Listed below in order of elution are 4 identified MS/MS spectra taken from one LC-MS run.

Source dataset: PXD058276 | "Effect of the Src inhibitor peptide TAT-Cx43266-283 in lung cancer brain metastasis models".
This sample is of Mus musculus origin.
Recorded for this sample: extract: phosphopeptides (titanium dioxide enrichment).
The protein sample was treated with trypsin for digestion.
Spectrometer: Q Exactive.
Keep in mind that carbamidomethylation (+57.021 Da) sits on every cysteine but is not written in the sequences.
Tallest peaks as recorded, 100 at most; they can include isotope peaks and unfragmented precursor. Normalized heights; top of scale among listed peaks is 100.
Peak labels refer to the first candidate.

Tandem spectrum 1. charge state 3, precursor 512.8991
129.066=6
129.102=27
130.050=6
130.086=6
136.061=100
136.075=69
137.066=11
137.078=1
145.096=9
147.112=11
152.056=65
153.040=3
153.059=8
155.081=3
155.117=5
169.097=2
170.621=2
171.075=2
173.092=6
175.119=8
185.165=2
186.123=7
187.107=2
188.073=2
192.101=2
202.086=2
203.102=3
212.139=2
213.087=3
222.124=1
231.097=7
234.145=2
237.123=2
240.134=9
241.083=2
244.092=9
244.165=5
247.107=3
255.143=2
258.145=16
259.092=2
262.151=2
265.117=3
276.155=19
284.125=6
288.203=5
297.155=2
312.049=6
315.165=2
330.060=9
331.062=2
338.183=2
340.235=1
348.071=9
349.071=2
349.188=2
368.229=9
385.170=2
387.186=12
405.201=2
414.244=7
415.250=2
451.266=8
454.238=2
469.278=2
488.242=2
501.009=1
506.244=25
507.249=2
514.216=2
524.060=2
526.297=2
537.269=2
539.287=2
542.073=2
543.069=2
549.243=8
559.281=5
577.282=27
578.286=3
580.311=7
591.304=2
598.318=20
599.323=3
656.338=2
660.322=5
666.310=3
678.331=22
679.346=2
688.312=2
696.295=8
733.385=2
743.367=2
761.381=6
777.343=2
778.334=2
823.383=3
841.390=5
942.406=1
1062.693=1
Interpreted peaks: 136.075 = immonium Y, 129.102 = y_1-H2O, 577.282 = y_5, 506.244 = y_4, 678.331 = y_6, 598.318 = b_6-H3PO4, 276.155 = y_2, 258.145 = y_2-H2O, 387.186 = y_3-H2O, 147.112 = y_1, 368.229 = b_4-H3PO4, 145.096 = int TA-CO, 696.295 = b_6, 549.243 = b_5-H2O, 231.097 = int TE, 186.123 = b_2, 761.381 = b_7-H3PO4, 130.086 = y_1-NH3, 173.092 = int TA, 841.390 = y_7, 660.322 = y_6-H2O, 823.383 = y_7-H2O, 265.117 = int YT, 578.286 = y_5 iso1, 155.081 = int TA-H2O, 247.107 = int YT-H2O, 213.087 = int TE-H2O, 599.323 = b_6-H3PO4 iso1, 203.102 = y_3 2+, 507.249 = y_4 iso1, 237.123 = int YT-CO, 259.092 = int EE, 255.143 = b_3-H3PO4, 405.201 = y_3, 469.278 = b_5-H3PO4, 241.083 = int EE-H2O, 169.097 = b_2-NH3, 137.078 = immonium Y iso1
Candidates: {"KGS(ph)ITEYTATEEK": "probable"}
Chemical formula: C62H102N15O28P | Calculated monoisotopic mass: 1535.6756 Da | Order taken from the database: K1-G2, S3-E6

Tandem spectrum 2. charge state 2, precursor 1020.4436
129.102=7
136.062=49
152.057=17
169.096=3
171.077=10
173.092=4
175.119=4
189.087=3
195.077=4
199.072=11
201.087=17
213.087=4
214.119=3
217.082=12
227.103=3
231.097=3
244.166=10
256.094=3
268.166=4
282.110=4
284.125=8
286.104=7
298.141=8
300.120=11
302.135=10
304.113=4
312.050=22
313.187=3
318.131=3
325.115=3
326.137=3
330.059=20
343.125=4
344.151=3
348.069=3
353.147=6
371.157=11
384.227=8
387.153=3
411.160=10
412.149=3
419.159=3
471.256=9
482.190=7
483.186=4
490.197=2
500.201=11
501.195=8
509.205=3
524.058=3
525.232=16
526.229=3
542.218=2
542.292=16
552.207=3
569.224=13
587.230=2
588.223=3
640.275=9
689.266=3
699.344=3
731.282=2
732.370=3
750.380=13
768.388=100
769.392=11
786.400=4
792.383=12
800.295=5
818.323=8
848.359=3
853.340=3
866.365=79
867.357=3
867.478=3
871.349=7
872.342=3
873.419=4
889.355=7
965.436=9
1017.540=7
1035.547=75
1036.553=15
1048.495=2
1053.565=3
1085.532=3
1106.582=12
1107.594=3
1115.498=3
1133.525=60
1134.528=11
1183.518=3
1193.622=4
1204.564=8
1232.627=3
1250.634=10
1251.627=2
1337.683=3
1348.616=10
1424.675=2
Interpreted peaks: 768.388 = y_8-H3PO4, 866.365 = y_8, 1035.547 = y_11-H3PO4, 1133.525 = y_11, 201.087 = b_2, 542.292 = y_6-H3PO4, 1036.553 = y_11-H3PO4 iso1, 217.082 = int SE, 1106.582 = y_12-H3PO4, 769.392 = y_8-H3PO4 iso1, 500.201 = b_5-H2O, 371.157 = b_4-H2O, 1134.528 = y_11 iso1, 199.072 = int SE-H2O, 300.120 = int ETS-H2O, 1250.634 = y_14-H3PO4, 171.077 = int TS-H2O, 1348.616 = y_14, 244.166 = y_2, 302.135 = b_3, 411.160 = y_3, 640.275 = y_6, 965.436 = y_9, 471.256 = y_5-H3PO4, 284.125 = b_3-H2O, 384.227 = y_4-H3PO4, 1204.564 = y_12, 298.141 = int PEA, 818.323 = b_9-H2O, 286.104 = int SES-H2O, 889.355 = b_10-H2O, 129.102 = y_1-H2O, 213.087 = int ET-H2O, 173.092 = a_2, 268.166 = int PAV, 304.113 = int SES, 1193.622 = y_13-H3PO4, 552.207 = y_5-NH3, 227.103 = int PE, 189.087 = int TS, 313.187 = y_3-H3PO4, 1107.594 = y_12-H3PO4 iso1, 848.359 = y_8-H2O, 169.096 = int AP, 318.131 = int ETS, 1337.683 = y_15-H3PO4, 231.097 = int ET, 731.282 = b_8-H2O, 1251.627 = y_14-H3PO4 iso1, 587.230 = b_6-H2O
Candidates: {"AETSESSGSAPAVPEASAS(ph)PK": "confident"}
Chemical formula: C80H131N22O38P | Calculated monoisotopic mass: 2038.8732 Da | Order taken from the database: A1-E2, S4-S7, G8-S9, P11-A12, P14-E15, A16-A18, P20-K21

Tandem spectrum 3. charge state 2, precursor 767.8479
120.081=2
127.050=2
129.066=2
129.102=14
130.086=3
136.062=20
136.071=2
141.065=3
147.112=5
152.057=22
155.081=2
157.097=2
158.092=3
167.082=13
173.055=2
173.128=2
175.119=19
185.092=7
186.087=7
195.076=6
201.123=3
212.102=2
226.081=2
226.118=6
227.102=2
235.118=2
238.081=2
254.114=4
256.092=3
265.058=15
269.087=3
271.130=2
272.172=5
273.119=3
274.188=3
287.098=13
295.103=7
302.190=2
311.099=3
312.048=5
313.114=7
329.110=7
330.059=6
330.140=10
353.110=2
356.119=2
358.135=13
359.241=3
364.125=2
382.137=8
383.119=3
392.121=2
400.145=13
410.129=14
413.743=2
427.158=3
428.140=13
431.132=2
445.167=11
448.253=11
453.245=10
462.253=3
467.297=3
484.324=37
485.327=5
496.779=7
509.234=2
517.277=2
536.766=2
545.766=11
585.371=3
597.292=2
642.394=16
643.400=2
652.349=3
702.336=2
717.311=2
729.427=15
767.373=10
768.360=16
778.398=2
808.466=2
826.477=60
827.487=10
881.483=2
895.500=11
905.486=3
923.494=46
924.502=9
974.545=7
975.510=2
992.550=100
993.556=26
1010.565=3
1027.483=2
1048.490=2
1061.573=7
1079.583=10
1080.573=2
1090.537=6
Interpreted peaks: 992.550 = y_10-H3PO4, 826.477 = y_8, 484.324 = y_4, 993.556 = y_10-H3PO4 iso1, 175.119 = y_1, 642.394 = y_6, 729.427 = y_7, 265.058 = int PS(ph), 358.135 = b_4, 428.140 = b_5-NH3, 167.082 = int SP-H2O, 287.098 = b_3, 445.167 = b_5, 895.500 = y_9-H3PO4, 545.766 = y_10 2+, 448.253 = y_9-H3PO4 2+, 1079.583 = y_11-H3PO4, 330.140 = a_4, 827.487 = y_8 iso1, 186.087 = int NA, 185.092 = int SP, 496.779 = y_10-H3PO4 2+, 1090.537 = y_10, 485.327 = y_4 iso1, 427.158 = b_5-H2O, 273.119 = int NAS, 274.188 = y_2, 269.087 = b_3-H2O, 467.297 = y_4-NH3, 158.092 = y_1-NH3, 585.371 = y_5, 173.055 = b_2, 413.743 = y_8 2+, 808.466 = y_8-H2O, 643.400 = y_6 iso1, 157.097 = int SP-CO, 536.766 = y_10-H2O 2+
Candidates: {"GDNASPS(ph)PSGTPLVR": "confident"}
Chemical formula: C60H100N19O26P | Calculated monoisotopic mass: 1533.6825 Da | Order taken from the database: G1-D2, P6-S7, P12-L13

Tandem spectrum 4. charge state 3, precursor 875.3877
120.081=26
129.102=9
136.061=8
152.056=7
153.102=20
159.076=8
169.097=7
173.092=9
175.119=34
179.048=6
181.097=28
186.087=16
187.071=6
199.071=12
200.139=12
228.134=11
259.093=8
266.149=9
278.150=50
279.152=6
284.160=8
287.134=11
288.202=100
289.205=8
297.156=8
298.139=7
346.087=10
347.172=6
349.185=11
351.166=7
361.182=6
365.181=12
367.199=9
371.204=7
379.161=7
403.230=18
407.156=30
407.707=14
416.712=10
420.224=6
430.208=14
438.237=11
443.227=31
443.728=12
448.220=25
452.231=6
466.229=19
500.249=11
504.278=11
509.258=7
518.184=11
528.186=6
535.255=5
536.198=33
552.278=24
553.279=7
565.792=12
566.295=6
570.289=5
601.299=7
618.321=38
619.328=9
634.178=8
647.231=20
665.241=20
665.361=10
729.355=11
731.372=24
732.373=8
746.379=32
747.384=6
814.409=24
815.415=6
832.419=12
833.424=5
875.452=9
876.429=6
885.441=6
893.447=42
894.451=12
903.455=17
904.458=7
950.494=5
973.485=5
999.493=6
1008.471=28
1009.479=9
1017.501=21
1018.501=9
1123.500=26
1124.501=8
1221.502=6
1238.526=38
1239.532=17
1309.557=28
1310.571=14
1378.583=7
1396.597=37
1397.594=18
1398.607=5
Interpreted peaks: 288.202 = y_2, 278.150 = b_3-H3PO4, 893.447 = y_7, 1238.526 = y_10, 618.321 = y_5, 1396.597 = y_12, 175.119 = y_1, 746.379 = y_6, 181.097 = b_2-H3PO4, 1309.557 = y_11, 1008.471 = y_8, 120.081 = immonium F, 1123.500 = y_9, 731.372 = b_8-H3PO4, 552.278 = int PPATAN, 1017.501 = b_11-H3PO4, 466.229 = b_5-H3PO4, 1397.594 = y_12 iso1, 403.230 = y_3, 903.455 = b_10-H3PO4, 1239.532 = y_10 iso1, 186.087 = int AN, 1310.571 = y_11 iso1, 200.139 = int NL-CO, 365.181 = b_4-H3PO4, 894.451 = y_7 iso1, 832.419 = b_9-H3PO4, 228.134 = int NL, 729.355 = y_6-NH3, 287.134 = int TAN, 438.237 = int PPATA, 504.278 = y_4, 346.087 = int DDD, 1018.501 = b_11-H3PO4 iso1, 173.092 = int AT, 619.328 = y_5 iso1, 367.199 = int TPPA, 1009.479 = y_8 iso1, 266.149 = int PPA, 1124.501 = y_9 iso1, 732.373 = b_8-H3PO4 iso1, 159.076 = int SA, 289.205 = y_2 iso1, 1378.583 = y_12-H2O, 169.097 = int PA, 601.299 = y_5-NH3, 553.279 = int PPATAN iso1, 904.458 = b_10-H3PO4 iso1, 279.152 = b_3-H3PO4 iso1, 187.071 = int AD, 1221.502 = y_10-NH3, 747.384 = y_6 iso1, 1398.607 = y_12 iso2, 833.424 = b_9-H3PO4 iso1
Candidates: {"T(ph)PPSTPPATANLSADDDFQNTDLR": "probable"}
Chemical formula: C107H167N30O45P | Calculated monoisotopic mass: 2623.1439 Da | Order taken from the database: T1-L12